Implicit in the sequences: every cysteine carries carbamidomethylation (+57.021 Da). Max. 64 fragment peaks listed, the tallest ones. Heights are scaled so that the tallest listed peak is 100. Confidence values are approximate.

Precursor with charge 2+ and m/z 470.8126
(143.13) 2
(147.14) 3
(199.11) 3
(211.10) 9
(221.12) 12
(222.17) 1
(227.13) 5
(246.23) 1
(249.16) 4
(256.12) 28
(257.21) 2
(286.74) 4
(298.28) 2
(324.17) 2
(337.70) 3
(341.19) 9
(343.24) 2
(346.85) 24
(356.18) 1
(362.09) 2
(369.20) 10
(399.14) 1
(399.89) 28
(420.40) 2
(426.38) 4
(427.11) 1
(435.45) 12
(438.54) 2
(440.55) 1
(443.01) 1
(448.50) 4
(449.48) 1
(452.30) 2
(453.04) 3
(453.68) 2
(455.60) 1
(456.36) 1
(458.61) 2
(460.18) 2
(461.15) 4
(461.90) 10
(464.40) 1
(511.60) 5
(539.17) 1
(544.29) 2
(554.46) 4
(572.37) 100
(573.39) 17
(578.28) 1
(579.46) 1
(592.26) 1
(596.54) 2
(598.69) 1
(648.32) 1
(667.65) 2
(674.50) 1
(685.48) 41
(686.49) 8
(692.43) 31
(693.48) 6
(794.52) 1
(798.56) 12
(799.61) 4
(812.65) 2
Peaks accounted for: 143.13 (b2), 147.14 (y1), 256.12 (b3), 286.74 (y5^2+), 369.20 (b4), 399.89 (y7^2+), 435.45 (y8^2+), 461.90 (p-18^2+), 554.46 (y5-18), 572.37 (y5), 573.39 (y5 isotope), 685.48 (y6), 686.49 (y6 isotope), 798.56 (y7), 799.61 (y7 isotope)
Match: AAILPLSKK
Match probability: 99%
Theoretical neutral mass: 939.6117 Da
Bonds covered: 5 of 8
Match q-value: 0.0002
From protein: Glycine--tRNA ligase (glyQS, A6QHA8)
Protein positions: 373-381
Taxon: Staphylococcus aureus

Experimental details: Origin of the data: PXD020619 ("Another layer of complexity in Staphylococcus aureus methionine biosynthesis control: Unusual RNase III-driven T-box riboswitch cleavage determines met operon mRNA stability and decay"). Taxonomy: Staphylococcus aureus subsp. aureus str. Newman. Sample details: strain: Newman; material: cells; medium: chemically defined medium without methionine; treatment: methionine addition after methionine deprivation; dose: 10 mM methionine; time: 60 min after methionine addition; method: Orbitrap Elite, label-free. Digestion protease: trypsin. Method used for fragmentation: CID. Expect fragment mass errors of up to 0.5 m/z.